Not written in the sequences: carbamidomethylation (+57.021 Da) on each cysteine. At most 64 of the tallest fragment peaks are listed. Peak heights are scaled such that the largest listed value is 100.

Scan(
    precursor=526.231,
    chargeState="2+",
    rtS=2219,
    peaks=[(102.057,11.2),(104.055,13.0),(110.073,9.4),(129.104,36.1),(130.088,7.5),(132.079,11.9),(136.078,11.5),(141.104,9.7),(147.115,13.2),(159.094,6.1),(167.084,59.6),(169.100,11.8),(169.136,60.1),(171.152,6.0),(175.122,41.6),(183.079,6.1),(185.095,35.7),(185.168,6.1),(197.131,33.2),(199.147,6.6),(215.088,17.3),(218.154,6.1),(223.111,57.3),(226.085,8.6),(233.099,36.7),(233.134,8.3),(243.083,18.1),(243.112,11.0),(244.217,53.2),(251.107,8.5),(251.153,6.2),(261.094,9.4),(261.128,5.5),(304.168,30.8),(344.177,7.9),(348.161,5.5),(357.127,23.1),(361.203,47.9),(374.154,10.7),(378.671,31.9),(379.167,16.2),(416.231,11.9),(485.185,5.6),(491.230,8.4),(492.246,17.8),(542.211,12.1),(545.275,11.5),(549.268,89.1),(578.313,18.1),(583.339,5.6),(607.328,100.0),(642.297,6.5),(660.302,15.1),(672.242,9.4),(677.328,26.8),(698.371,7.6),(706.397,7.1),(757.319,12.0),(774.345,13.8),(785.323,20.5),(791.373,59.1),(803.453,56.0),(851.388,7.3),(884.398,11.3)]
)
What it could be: {"EMNQGMWR": "probable, 90%"}
Mods: none | Formula: C43H66N14O13S2 | Theoretical neutral mass: 1050.4375 Da | Matched intensity: 34% | Backbone bonds with an ion: 6 of 7
Peaks accounted for: 175.122 is y(1), 361.203 is y(2), 492.246 is y(3), 549.268 is y(4), 677.328 is y(5), 791.373 is y(6), 261.094 is b(2), 344.177 is y(2)-17, 660.302 is y(5)-17, 774.345 is y(6)-17, 243.083 is b(2)-18, 357.127 is b(3)-18, 485.185 is b(4)-18, 542.211 is b(5)-18, 102.057 is a(1), 233.099 is a(2), 374.154 is internal MNQ, 104.055 is imm(M), 159.094 is imm(W)

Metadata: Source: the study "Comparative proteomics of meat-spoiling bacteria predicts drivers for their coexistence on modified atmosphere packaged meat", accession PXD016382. Conditions of this sample: material: bacterial cells; medium: meat simulation medium; time: exponential growth phase. Digestion was done with trypsin. Fragmentation: HCD; instrument: Q Exactive HF-X.